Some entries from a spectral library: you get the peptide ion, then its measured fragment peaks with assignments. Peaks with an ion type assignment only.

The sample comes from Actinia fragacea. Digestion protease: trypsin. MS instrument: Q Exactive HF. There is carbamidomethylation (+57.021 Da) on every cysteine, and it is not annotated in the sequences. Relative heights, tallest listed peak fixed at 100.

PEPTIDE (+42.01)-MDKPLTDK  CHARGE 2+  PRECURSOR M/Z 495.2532
104.053 : 30 [immonium M]
129.102 : 100 [y1-18]
130.086 : 23 [y1-17]
146.063 : 54 [a1]
147.112 : 43 [y1]
174.057 : 28 [b1]
244.128 : 30 [y2-18]
262.138 : 18 [y2]
312.191 : 11 [int PLT]
351.211 : 8 [y6(2+)]
363.185 : 23 [y3]
408.724 : 8 [y7(2+)]
427.216 : 19 [int PLTD]
476.269 : 7 [y4]
555.311 : 14 [y5-18]
573.321 : 91 [y5]
701.415 : 17 [y6]
798.431 : 6 [y7-18]
816.440 : 29 [y7]
Assignment confidence: near certain

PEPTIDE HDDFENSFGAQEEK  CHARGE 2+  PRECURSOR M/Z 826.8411
101.071 : 12 [immonium Q]
102.055 : 10 [immonium E]
110.071 : 100 [immonium H]
120.081 : 13 [immonium F]
129.102 : 36 [y1-18]
147.112 : 19 [y1]
253.092 : 42 [b2]
258.145 : 16 [y2-18]
276.154 : 11 [y2]
350.109 : 9 [b3-18]
368.118 : 27 [b3]
387.186 : 13 [y3-18]
487.191 : 8 [a4]
515.187 : 16 [b4]
525.197 : 9 [b9(2+)]
644.229 : 16 [b5]
661.312 : 24 [y6]
758.270 : 8 [b6]
808.373 : 15 [y7]
817.838 : 15 [prec-18(2+)]
818.330 : 16 [prec-17(2+)]
845.303 : 9 [b7]
895.406 : 17 [y8]
1009.451 : 16 [y9]
1049.392 : 10 [b9]
1120.427 : 21 [b10]
1138.492 : 10 [y10]
1377.527 : 9 [b12]
1400.581 : 25 [y12]
1515.617 : 31 [y13]
Assignment confidence: near certain